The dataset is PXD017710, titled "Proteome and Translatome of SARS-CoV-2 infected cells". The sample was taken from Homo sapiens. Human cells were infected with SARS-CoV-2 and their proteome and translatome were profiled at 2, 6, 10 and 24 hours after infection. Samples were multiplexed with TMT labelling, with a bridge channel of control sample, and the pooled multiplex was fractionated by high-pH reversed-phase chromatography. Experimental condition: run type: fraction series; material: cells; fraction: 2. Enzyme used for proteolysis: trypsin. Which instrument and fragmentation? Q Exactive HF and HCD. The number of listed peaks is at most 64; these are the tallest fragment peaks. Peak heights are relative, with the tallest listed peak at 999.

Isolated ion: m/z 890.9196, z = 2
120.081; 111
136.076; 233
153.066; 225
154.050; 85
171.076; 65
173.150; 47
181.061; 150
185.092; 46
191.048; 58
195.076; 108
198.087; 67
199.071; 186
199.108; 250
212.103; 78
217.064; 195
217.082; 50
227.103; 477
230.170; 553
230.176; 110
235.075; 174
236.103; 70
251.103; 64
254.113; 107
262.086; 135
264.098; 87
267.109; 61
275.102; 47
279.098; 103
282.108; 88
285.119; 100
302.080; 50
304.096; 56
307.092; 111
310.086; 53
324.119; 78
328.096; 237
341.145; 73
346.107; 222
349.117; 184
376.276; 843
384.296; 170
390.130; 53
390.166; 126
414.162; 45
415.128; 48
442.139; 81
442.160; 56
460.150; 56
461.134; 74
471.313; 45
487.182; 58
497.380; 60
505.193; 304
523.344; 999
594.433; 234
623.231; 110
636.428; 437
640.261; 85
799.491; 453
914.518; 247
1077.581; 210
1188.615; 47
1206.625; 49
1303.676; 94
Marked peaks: 376.28 = y1 +K[TMT6plex], 523.34 = y2 +F, 636.43 = y3 +L, 799.49 = y4 +Y, 914.52 = y5 +D, 1077.58 = y6 +Y, 1206.63 = y7 +E, 1303.68 = y8 +P, 217.08 = b2 +[Acetyl]-SS, 1188.62 = y7-18, 199.07 = b2-18, 346.11 = b3-18, 414.16 = b4-64, 460.15 = b4-18, 461.13 = b4-17, 640.26 = b6-64, 199.11 = int PE-28, 212.10 = int NP, 217.06 = int SM[Oxidation]-18, 227.10 = int PE, 235.08 = int SM[Oxidation], 251.10 = int YD-28, 262.09 = int M[Oxidation]N, 279.10 = int YD, 341.15 = int NPE, 349.12 = int SM[Oxidation]N, 390.17 = int PEY, 442.16 = int YDY, 505.19 = int PEYD, 120.08 = imm(F), 136.08 = imm(Y), 230.17 = cleaved tag
Rank 1: [Acetyl]-SSM[Oxidation]NPEYDYLFK[TMT6plex] - 99%
Modifications: acetylation on the N-terminus, oxidation on M3 and a TMT 6/10/11-plex tag on K12
Molecular formula: C78[13C]4H118N15[15N]O26S
Bond coverage: 9 of 11
Stretches of unproven order: S1-S2, M3-N4